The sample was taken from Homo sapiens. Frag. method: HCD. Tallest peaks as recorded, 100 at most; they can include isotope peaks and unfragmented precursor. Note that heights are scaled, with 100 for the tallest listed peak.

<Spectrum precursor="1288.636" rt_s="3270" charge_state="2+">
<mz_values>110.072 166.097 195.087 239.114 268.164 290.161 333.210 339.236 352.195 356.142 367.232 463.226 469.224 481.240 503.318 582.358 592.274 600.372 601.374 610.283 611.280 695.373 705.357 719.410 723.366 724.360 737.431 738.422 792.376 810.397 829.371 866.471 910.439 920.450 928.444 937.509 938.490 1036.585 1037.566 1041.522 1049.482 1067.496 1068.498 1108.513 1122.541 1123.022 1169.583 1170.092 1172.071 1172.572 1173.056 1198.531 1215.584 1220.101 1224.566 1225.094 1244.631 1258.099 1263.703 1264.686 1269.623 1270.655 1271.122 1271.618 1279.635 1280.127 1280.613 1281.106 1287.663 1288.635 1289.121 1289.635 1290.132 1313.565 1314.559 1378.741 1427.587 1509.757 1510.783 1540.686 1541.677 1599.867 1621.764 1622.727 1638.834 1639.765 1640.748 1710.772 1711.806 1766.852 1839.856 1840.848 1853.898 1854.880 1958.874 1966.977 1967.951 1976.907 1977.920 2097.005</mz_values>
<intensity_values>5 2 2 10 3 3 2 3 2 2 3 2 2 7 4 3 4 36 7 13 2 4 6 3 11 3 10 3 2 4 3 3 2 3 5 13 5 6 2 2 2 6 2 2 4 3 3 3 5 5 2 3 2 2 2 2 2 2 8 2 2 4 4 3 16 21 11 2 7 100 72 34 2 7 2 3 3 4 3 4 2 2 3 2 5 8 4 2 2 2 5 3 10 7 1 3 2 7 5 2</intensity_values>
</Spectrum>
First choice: HTLEEISQEMDNLVAEHPGLVSK [0.99]
Chemical formula: C110H178N30O39S
Theoretical neutral mass: 2575.2588 Da
Bond coverage: 21 of 22
Ions assigned:
prec 2+: 1288.635
y_6: 600.372
prec-H2O 2+ 13C: 1280.127
prec-H2O 2+: 1279.635
b_5: 610.283
y_9: 937.509
b_6: 723.366
b_2: 239.114
y_17: 1853.898
y_7: 737.431
y_12: 1263.703
b_14: 1639.765
b_17: 1976.907
y_6 13C: 601.374
b_11: 1313.565
b_4: 481.240
b_6-H2O: 705.357
y_10: 1036.585
b_9: 1067.496
imm(H): 110.072
b_17 13C: 1977.920
b_21 2+: 1172.071
b_21 2+ 13C: 1172.572
y_15: 1638.834
b_16: 1839.856
b_5-H2O: 592.274
b_7: 810.397
y_5: 503.318
a_6: 695.373
b_13: 1540.686
y_14: 1509.757
b_20 2+: 1122.541
y_8: 866.471
y_13: 1378.741
b_16 13C: 1840.848
y_21 2+: 1169.583
y_21 2+ 13C: 1170.092
b_8-H2O: 920.450
y_6-H2O: 582.358
PGLV internal: 367.232
b_12: 1427.587
b_10: 1198.531
b_14-H2O: 1621.764
y_18: 1966.977
y_7-H2O: 719.410
PGL internal: 268.164
b_11 13C: 1314.559
b_15: 1710.772
b_3: 352.195
b_13 13C: 1541.677
b_4-H2O: 463.226
y_16: 1766.852
b_7-H2O: 792.376
b_9 13C: 1068.498
y_3: 333.210
y_22 2+: 1220.101
b_22 2+: 1215.584
b_14-NH3: 1622.727
b_9-H2O: 1049.482
b_17-H2O: 1958.874